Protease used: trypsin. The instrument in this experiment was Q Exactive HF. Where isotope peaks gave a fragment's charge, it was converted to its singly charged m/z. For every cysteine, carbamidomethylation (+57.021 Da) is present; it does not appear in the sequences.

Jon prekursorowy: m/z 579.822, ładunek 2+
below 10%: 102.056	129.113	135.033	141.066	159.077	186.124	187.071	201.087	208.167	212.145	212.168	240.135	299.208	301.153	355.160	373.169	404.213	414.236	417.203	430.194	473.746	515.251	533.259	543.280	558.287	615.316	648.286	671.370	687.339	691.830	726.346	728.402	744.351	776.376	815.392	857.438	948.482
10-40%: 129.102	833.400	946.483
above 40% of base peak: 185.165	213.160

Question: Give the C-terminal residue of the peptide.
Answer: Alanine [A].

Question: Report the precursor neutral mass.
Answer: Take the m/z, subtract 1.00728, multiply what remains by 2, and you get 1157.629 Da.

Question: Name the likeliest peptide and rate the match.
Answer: IVIGKDEKGEA
Posterior probability: 0.99

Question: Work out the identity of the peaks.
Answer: 404.213 -> y4, 533.259 -> y5 +E, 648.286 -> y6 +D, 776.376 -> y7 +K, 833.400 -> y8 +G, 417.203 -> y8^2+, 946.483 -> y9 +I, 473.746 -> y9^2+, 213.160 -> b2 +IV, 201.087 -> y2-H2O, 515.251 -> y5-H2O, 815.392 -> y8-H2O, 185.165 -> a2, 159.077 -> GE-CO internal, 186.124 -> GK internal, 187.071 -> GE internal, 299.208 -> IGK internal, 301.153 -> GKD internal, 355.160 -> KDE-H2O internal, 373.169 -> KDE internal, 414.236 -> IGKD internal, 430.194 -> GKDE internal, 102.056 -> imm E

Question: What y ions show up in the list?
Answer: y4, y5, y6, y7, y8 and y9.